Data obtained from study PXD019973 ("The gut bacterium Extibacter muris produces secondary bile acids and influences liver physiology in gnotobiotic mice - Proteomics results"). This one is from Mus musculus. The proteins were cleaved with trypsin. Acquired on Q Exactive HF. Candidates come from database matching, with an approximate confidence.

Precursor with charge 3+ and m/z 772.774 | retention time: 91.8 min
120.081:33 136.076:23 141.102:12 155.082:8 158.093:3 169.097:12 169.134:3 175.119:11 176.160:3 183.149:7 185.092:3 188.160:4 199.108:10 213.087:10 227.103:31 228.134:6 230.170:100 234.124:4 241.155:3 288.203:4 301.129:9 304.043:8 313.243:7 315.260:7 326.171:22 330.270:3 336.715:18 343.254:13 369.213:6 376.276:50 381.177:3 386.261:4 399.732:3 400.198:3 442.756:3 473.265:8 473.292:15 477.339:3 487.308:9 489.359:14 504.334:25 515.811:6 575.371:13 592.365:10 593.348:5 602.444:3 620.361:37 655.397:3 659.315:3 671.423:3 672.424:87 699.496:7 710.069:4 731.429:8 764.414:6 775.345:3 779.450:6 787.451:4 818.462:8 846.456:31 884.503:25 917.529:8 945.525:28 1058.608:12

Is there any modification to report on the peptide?
Reportable modification: yes; a TMT 6/10/11-plex tag on K2 and a TMT 6/10/11-plex tag on K16.

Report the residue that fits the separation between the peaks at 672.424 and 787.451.
Subtraction gives 115.027, which matches the residue mass of aspartate (D) (115.027).

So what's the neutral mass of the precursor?
2315.300 Da, obtained as 3 × (m/z − 1.00728).

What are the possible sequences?
DK[+229.1629]FPEVIINFPDPAQK[+229.1629]
Estimated confidence: secure

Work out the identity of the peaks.
376.276 = y1, 504.334 = y2, 575.371 = y3, 672.424 = y4, 336.715 = y4^2+, 787.451 = y5, 884.503 = y6, 442.756 = y6^2+, 473.292 = b2, 620.361 = b3, 846.456 = b5, 945.525 = b6, 473.265 = b6^2+, 1058.608 = b7, 487.308 = y2-NH3, 655.397 = y4-NH3, 592.365 = a3, 818.462 = a5, 917.529 = a6, 141.102 = internal PA-CO, 169.097 = internal PA, 185.092 = internal PD-CO, 199.108 = internal PE-CO, 213.087 = internal PD, 227.103 = internal PE, 228.134 = internal IN, 326.171 = internal PEV, 381.177 = internal PDPA, 731.429 = internal K[+229.1629]FPE, 120.081 = imm(F), 230.170 = cleaved tag

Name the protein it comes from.
Vigilin (Hdlbp, Q8VDJ3), residues 535 to 550.

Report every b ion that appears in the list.
b2, b3, b5, b6 and b7.